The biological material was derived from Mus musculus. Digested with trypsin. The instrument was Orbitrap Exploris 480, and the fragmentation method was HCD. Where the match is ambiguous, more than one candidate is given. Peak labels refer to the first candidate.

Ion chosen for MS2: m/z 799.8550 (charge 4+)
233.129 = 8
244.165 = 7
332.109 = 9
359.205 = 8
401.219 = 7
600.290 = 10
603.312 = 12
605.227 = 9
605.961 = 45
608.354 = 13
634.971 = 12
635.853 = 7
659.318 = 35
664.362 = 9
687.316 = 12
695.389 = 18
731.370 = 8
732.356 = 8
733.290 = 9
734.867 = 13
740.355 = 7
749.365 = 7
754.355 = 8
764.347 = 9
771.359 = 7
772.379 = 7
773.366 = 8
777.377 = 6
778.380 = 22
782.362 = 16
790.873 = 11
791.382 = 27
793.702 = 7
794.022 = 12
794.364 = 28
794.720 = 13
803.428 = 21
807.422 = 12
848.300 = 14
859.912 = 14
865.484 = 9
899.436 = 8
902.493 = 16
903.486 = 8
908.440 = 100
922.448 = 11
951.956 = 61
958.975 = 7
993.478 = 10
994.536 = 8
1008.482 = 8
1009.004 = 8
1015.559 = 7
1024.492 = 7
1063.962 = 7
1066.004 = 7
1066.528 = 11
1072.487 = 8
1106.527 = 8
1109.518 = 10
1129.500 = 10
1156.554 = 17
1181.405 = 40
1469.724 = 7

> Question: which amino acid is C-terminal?
Lysine (K)

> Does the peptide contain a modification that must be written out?
No modifications to list.

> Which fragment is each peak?
ion	m/z
y5	608.354
y6 +S	695.389
y8 +GL	865.484
y9 +E	994.536
y14(2+)	734.867
y15(2+) +S	778.380
y16(2+) +Y	859.912
y17(2+) +P	908.440
y17(3+)	605.961
y18(2+) +S	951.956
y18(3+)	634.971
y19(2+) +I	1008.482
y20(2+) +D	1066.004
y21(2+) +S	1109.518
b6	605.227
b7 +Q	733.290
b8 +D	848.300
b11 +MSD	1181.405
y17-18(2+)	899.436

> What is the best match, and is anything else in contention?
SECGDLQDMSDISPYSGSAMQEGLSPNHLK, probability 99%